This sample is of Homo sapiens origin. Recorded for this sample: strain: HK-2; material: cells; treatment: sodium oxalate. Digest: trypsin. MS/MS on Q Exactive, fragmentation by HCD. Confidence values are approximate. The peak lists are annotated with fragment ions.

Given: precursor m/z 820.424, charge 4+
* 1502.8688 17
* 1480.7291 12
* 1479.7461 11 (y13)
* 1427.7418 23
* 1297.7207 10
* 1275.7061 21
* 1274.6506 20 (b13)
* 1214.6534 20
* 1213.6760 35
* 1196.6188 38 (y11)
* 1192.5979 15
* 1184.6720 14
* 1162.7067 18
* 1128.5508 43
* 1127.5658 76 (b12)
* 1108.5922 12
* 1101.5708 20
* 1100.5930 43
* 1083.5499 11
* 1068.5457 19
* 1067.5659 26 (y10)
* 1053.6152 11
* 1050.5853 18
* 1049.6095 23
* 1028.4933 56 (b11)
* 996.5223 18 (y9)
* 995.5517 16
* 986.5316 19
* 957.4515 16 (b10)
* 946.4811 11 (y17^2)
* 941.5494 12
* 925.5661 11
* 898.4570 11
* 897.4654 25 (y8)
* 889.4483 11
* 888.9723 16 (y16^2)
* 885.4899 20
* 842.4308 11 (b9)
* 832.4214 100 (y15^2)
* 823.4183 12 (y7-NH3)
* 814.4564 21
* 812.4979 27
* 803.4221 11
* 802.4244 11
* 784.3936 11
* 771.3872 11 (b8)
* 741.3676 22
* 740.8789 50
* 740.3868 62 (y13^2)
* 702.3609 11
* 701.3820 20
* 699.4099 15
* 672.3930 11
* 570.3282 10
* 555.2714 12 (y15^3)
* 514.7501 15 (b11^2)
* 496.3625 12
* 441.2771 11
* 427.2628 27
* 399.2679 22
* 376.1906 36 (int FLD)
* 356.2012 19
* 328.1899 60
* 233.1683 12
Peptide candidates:
1. SGFGVSHVADAVFLDIPSPWEAVGHAWDALK	0.90
Formula: C153H220N38O43; Calculated monoisotopic mass: 3277.6196 Da; Intensity explained: 40%; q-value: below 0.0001; Order not fixed by the main ion series: S1-V8, P17-S18, P19-W20, G24-K31